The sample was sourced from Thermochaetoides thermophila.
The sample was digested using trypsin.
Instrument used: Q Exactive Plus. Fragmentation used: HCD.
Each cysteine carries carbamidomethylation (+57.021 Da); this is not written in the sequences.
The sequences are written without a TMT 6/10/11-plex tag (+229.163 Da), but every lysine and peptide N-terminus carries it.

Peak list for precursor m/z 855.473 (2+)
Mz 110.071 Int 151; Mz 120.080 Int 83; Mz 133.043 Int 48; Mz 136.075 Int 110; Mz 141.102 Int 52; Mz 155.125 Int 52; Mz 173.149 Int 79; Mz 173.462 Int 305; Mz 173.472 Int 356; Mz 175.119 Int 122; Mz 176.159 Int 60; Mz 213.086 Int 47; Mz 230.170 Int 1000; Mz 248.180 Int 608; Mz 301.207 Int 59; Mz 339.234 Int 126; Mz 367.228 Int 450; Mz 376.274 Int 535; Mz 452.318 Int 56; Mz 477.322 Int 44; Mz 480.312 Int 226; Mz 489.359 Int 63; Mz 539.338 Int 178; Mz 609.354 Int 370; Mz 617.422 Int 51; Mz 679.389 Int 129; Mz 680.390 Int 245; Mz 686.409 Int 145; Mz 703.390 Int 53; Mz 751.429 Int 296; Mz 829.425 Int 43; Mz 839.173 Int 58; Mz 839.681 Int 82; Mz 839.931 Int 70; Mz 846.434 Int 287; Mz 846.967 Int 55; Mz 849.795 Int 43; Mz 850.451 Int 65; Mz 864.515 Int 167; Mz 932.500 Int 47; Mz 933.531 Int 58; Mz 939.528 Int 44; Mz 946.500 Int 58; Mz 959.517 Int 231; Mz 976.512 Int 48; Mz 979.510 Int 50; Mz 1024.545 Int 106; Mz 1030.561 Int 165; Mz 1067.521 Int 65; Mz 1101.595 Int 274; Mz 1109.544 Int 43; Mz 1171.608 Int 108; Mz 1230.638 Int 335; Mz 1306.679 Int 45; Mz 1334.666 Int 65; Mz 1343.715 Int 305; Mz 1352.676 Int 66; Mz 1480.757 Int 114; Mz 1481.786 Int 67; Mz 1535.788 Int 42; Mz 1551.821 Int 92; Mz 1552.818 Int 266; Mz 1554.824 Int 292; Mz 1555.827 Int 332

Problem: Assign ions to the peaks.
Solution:
376.274,y(1) +K
539.338,y(2) +Y
686.409,y(3) +F
846.434,y(4) +C
959.517,y(5) +L
1030.561,y(6) +A
1101.595,y(7) +A
1230.638,y(8) +E
1343.715,y(9) +L
367.228,b(1) +H
480.312,b(2) +L
609.354,b(3) +E
680.390,b(4) +A
751.429,b(5) +A
864.515,b(6) +L
1024.545,b(7) +C
1171.608,b(8) +F
1334.666,b(9) +Y
339.234,a(1)
452.318,a(2)
1306.679,a(9)
846.967,precursor-NH3^2+
110.071,immonium H
120.080,immonium F
133.043,immonium C(cam)
136.075,immonium Y
230.170,intact tag

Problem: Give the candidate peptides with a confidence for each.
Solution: HLEAALCFYK [0.99]

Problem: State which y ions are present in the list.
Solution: y1, y2, y3, y4, y5, y6, y7, y8 and y9.

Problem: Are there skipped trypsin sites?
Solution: No missed sites.